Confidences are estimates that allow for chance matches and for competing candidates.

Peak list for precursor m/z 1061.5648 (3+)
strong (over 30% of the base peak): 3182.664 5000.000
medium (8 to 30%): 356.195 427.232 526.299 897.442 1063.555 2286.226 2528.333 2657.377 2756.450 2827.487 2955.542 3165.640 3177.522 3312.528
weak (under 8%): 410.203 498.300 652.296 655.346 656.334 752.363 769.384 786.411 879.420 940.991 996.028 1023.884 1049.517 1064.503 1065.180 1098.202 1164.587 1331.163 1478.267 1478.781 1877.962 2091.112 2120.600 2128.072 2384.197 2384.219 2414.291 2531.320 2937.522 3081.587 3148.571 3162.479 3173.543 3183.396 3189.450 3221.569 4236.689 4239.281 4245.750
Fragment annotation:
mz,ion
1164.587,y9
1877.962,y16
996.028,y17(2+)
2286.226,y20
2414.291,y21
2528.333,y22
2657.377,y23
2756.450,y24
2827.487,y25
1049.517,y8-H2O
Assignment: NIKAVENQPVVLSAQIEGKPQPQFSWFK, probable, 90%
Modified residues: none; Precursor mass error: -6.2 ppm; Explained intensity: 25%; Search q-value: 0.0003; Observed mass: 3181.673 Da

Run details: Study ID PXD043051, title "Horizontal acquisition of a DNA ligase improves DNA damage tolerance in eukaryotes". The biological source of the sample is Adineta vaga. Experimental condition: material: whole animal soluble protein extract. enzyme=trypsin. MS instrument: timsTOF Pro.